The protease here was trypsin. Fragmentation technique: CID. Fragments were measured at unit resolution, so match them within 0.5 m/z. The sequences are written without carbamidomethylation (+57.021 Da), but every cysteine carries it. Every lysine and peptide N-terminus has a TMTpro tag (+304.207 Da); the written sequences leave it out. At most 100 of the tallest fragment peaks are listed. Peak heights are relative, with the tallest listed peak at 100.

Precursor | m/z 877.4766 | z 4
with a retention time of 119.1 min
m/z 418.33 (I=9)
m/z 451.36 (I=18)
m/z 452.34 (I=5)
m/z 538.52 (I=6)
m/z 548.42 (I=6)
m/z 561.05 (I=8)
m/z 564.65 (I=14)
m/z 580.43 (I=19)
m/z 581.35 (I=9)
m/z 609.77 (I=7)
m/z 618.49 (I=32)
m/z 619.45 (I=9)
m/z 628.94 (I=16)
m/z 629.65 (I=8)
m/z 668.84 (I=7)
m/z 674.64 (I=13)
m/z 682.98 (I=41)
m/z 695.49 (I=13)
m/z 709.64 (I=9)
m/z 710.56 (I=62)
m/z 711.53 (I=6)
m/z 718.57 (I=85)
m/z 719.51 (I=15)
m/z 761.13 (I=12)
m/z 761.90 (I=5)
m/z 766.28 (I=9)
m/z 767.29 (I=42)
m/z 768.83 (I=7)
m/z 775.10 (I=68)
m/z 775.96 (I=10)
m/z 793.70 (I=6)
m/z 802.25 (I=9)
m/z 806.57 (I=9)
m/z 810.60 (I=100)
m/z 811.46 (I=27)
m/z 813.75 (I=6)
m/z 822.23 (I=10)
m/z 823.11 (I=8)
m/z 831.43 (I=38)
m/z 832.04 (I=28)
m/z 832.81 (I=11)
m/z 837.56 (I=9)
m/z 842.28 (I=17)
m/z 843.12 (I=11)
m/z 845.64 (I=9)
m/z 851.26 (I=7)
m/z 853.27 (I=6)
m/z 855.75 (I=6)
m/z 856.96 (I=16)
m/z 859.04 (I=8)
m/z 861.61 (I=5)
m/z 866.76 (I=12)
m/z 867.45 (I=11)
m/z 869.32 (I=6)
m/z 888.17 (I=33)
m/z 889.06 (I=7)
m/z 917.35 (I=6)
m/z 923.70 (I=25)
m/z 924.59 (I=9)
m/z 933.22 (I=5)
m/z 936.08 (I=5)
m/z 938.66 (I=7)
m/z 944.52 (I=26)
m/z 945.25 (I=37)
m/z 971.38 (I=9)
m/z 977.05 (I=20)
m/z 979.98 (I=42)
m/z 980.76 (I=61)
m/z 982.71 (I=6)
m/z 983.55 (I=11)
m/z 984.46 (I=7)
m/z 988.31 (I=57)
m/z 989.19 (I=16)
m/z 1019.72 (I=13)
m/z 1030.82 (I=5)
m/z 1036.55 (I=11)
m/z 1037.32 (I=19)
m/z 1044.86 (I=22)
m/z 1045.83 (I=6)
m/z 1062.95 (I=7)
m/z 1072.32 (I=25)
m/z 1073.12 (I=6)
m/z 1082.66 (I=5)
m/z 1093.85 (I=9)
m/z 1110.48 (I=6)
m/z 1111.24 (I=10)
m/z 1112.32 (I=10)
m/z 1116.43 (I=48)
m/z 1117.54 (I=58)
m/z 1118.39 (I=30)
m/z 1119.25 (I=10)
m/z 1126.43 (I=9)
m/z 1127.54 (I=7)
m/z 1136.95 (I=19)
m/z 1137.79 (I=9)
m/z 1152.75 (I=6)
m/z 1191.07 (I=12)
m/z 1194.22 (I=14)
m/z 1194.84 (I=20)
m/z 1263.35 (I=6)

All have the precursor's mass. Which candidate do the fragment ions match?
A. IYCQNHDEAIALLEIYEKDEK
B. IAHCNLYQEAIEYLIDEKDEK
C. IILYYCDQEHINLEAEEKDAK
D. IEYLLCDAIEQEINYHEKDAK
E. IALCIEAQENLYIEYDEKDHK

Select A (IYCQNHDEAIALLEIYEKDEK).

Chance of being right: 0.99
What each peak is: [(418.33, "b1"), (451.36, "y1"), (452.34, "y1 M+1"), (561.05, "b6++"), (580.43, "y2"), (618.49, "b7++"), (682.98, "b8++"), (695.49, "y3"), (710.56, "y6++"), (718.57, "b9++"), (767.29, "y7++"), (775.10, "b10++"), (810.60, "b11++"), (831.43, "y8++"), (869.32, "b4"), (888.17, "y9++"), (923.70, "b13++"), (944.52, "y10++"), (979.98, "y11++"), (983.55, "b5"), (984.46, "b5 M+1"), (988.31, "b14++"), (1036.55, "y12++"), (1044.86, "b15++"), (1072.32, "y13++"), (1126.43, "b16++"), (1136.95, "y14++"), (1194.22, "y15++")]